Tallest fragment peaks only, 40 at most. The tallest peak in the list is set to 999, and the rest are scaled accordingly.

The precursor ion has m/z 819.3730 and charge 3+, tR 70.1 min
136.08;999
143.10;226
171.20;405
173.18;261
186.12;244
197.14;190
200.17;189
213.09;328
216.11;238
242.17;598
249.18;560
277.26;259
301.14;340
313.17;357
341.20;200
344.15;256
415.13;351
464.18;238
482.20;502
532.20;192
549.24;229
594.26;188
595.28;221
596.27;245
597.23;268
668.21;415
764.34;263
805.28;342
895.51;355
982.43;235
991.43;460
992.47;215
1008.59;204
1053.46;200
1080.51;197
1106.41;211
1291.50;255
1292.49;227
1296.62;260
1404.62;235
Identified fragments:
482.20,y3
597.23,y4
668.21,y5
805.28,y6
991.43,y7
1106.41,y8
1291.50,y10
1404.62,y11
277.26,b2
464.18,y3-H2O
249.18,a2
549.24,a5
136.08,imm(Y)
992.47,y7 iso1
1292.49,y10 iso1
Proposed peptides:
- IYDGQYLQALNADWHADC(+57.02)FR, 90%
PTMs: carbamidomethylation on C18
Formula: C110H154N30O33S
Calculated monoisotopic mass: 2455.1015 Da
Mass error: -1.8 ppm
Protein: LIM domain kinase 1 (LIMK1, P53667)
Position in protein: 32-51
Organism: Homo sapiens
Observed mass: 2455.097 Da

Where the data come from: The sample was sourced from Homo sapiens. Recorded for this sample: run type: fraction series; strain: HCCLM3; material: cultured cells; health: hepatocellular carcinoma; medium: DMEM with 10% fetal bovine serum; extract: whole-cell lysate tryptic peptides, high-pH reversed-phase fractionated; fraction: 6. Digestion was done with trypsin. Instrument: Q Exactive HF (fragmentation by HCD). Fragment m/z values are accurate only to about 0.5.